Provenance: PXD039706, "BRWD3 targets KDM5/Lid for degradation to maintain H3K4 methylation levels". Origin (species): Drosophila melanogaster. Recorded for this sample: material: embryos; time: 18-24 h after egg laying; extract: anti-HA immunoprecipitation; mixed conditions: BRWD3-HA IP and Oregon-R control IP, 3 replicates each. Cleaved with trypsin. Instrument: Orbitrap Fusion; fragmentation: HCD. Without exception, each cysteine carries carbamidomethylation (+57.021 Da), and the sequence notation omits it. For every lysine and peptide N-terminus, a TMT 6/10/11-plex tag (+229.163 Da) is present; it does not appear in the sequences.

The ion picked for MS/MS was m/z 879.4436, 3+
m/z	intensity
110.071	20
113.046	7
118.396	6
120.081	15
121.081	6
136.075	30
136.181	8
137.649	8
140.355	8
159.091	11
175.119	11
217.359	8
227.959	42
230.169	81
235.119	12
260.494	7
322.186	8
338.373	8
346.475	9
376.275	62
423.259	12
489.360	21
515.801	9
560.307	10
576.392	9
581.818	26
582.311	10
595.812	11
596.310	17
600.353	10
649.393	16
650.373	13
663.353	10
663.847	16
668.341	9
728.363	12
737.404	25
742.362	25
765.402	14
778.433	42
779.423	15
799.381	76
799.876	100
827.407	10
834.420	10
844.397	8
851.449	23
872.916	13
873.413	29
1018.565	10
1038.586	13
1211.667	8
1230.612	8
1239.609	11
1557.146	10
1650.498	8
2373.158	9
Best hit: EKEQ(+0.98)GCYEDFIECLK
ID confidence: fair, 70%
Other candidates: none close
Precursor neutral mass: 2635.309 Da
Fragment matches:
m/z 376.28: y_1
m/z 489.36: y_2
m/z 649.39: y_3
m/z 778.43: y_4
m/z 1038.59: y_6
m/z 423.26: b_3++
m/z 596.31: b_6++
m/z 742.36: b_8++
m/z 799.88: b_9++
m/z 873.41: b_10++
m/z 120.08: imm(F)
m/z 136.08: imm(Y)
m/z 230.17: whole tag